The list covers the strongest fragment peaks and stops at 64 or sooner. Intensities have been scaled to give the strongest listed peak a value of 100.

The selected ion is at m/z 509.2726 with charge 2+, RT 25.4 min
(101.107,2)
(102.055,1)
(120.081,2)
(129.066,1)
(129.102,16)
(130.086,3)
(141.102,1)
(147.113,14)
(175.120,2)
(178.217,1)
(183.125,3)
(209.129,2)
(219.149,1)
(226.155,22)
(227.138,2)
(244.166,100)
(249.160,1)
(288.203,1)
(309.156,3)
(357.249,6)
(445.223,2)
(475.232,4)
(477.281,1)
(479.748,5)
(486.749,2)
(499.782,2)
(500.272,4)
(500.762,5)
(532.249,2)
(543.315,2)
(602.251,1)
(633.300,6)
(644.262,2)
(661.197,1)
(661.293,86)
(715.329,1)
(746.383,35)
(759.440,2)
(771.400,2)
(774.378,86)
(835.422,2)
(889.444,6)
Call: (+26.02)-RYEGEIPK
Match probability: 90%
Competing matches: none
Monoisotopic mass: 1016.5291 Da
Mass error: +1.5 ppm
Backbone bonds with an ion: 6 of 7
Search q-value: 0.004
Neutral mass: 1016.531 Da
Order not fixed by the main ion series: Y2-E3
Fragment assignments: y2 at 244.166, b6 at 774.378, b5 at 661.293, a6 at 746.383, y2-H2O at 226.155, y1-H2O at 129.102, y1 at 147.113, y3 at 357.249, a5 at 633.300, precursor-NH3²⁺ at 500.762, b3 at 475.232, precursor-H2O²⁺ at 500.272, y1-NH3 at 130.086, b1 at 183.125, b4 at 532.249, b5-NH3 at 644.262, K immonium at 101.107, y2-NH3 at 227.138, y5 at 543.315, y7 at 835.422, E immonium at 102.055

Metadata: Recorded for this sample: run type: standard; material: synthetic tryptic peptide pool. Acquired on Orbitrap Fusion ETD with HCD. Source: synthetic peptides.